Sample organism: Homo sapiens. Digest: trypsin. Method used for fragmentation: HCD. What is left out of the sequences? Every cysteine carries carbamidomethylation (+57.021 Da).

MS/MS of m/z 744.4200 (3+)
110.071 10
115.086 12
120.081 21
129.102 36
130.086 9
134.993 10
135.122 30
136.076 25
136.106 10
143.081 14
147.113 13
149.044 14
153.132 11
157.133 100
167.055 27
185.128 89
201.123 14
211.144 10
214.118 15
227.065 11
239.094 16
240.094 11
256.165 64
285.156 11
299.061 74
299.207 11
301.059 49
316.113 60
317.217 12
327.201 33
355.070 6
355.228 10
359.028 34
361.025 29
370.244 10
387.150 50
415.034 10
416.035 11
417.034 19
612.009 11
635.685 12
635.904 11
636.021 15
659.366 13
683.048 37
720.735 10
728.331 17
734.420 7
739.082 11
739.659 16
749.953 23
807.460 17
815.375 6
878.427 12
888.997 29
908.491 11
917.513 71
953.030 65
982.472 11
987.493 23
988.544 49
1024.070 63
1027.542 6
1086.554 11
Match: ALAAAGYDVEKNNSRIKLGLK
Confidence: 70%
Other candidates: ALAAAGYDVEKNNSRIKLGIK [30%]
I/L variants: identical fragment masses.
Observed mass: 2230.238 Da
Ions assigned for the first candidate:
- a2, 157.133
- b2, 185.128
- y16^2, 917.513
- y17^2, 953.030
- b3, 256.165
- y19^2, 1024.070
- y18^2, 988.544
- y19^3, 683.048
- y1-H2O, 129.102
- b4, 327.201
- y15^2, 888.997
- imm. Y, 136.076
- y13^2, 749.953
- y14^2, 807.460
- AAA internal, 214.118
- AA internal, 143.081
- y1, 147.113
- y18^3, 659.366
- y3, 317.217
- AA-CO internal, 115.086
- y3-H2O, 299.207
- y16-H2O^2, 908.491
- y11^2, 635.904
- y1-NH3, 130.086